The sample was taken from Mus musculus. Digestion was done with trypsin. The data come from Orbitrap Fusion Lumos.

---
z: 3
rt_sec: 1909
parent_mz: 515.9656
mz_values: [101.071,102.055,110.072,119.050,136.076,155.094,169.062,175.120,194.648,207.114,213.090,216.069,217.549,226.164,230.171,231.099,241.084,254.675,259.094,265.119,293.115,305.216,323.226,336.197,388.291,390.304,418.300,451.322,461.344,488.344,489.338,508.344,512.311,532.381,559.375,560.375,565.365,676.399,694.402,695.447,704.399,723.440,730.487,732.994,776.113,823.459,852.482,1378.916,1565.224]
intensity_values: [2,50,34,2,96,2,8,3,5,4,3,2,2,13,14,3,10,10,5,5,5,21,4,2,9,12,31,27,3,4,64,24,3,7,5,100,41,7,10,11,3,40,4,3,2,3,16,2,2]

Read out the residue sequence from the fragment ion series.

The 3+ precursor at m/z 515.9656 corresponds to a neutral mass of 1544.875 Da.

y ions: C-terminus first, starting mass water plus a proton (19.018):
y1 451.322: +432.304 = K(+304.21)
y2 508.344: +57.022 = G
y3 565.365: +57.021 = G
y4 694.402: +129.037 = E
y5 823.459: +129.057 = E
Delta mass, final y ion to intact peptide (MH+): 722.42 = an unresolved gap

Take a proton (1.007) as the start and read the b series from the N-terminus:
b1 418.300: +417.293 = L/I with the terminal +304.21
b2 489.338: +71.038 = A
b3 560.375: +71.037 = A
b4 723.440: +163.065 = Y
b5 852.482: +129.042 = E

The peptide that matches is (tmtpro)-IAAYEEGGK(tmtpro), with a calculated mass of 1544.870 Da. Telling L from I takes more than these masses.

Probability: 0.99
Identified fragments: 102.055 -> immonium E, 136.076 -> immonium Y, 226.164 -> y1²⁺, 231.099 -> int EE-CO, 241.084 -> int EE-H2O, 254.675 -> y2²⁺, 259.094 -> int EE, 265.119 -> int YE-CO, 293.115 -> int YE, 305.216 -> tag ion, 390.304 -> a1, 418.300 -> b1, 451.322 -> y1, 461.344 -> a2, 489.338 -> b2, 508.344 -> y2, 532.381 -> a3, 560.375 -> b3, 565.365 -> y3, 676.399 -> y4-H2O, 694.402 -> y4, 695.447 -> a4, 723.440 -> b4, 823.459 -> y5, 852.482 -> b5